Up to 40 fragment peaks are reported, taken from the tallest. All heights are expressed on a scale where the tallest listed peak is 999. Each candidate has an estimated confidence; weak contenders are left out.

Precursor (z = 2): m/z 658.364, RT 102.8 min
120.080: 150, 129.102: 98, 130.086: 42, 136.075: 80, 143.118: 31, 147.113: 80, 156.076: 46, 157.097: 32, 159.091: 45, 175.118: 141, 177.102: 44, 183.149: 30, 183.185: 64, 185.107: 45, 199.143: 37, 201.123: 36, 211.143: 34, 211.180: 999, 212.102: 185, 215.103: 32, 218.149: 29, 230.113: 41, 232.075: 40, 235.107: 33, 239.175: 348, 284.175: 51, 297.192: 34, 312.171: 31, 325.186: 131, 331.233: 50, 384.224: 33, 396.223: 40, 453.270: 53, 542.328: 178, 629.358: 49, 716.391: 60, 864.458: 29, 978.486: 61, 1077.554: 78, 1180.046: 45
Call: [Delta:H(2)C(2)]-VIVDFSSPNIAK, probability 0.85
Modifications: an acetaldehyde adduct on the N-terminus | Calculated mass: 1314.7184 Da | Intensity explained: 75% | Cleavages seen: 9 of 11 | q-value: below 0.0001 | Protein's organism: Homo sapiens | Order not fixed by the main ion series: V1-I2, P8-N9
Ions assigned: 147.113 -> y1, 218.149 -> y2, 331.233 -> y3, 542.328 -> y5, 629.358 -> y6, 716.391 -> y7, 978.486 -> y9, 1077.554 -> y10, 239.175 -> b2, 453.270 -> b4, 129.102 -> y1-18, 130.086 -> y1-17, 201.123 -> y2-17, 211.180 -> a2, 212.102 -> int. PN, 215.103 -> int. VD, 235.107 -> int. FS, 325.186 -> int. PNI, 396.223 -> int. PNIA, 120.080 -> F immonium

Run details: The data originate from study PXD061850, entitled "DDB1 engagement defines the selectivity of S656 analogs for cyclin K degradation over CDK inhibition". This one is from Homo sapiens. Experimental condition: strain: OCI-AML5; material: cells. Proteolysis was carried out with trypsin. MS2 spectra: HCD, acquired on Q Exactive HF.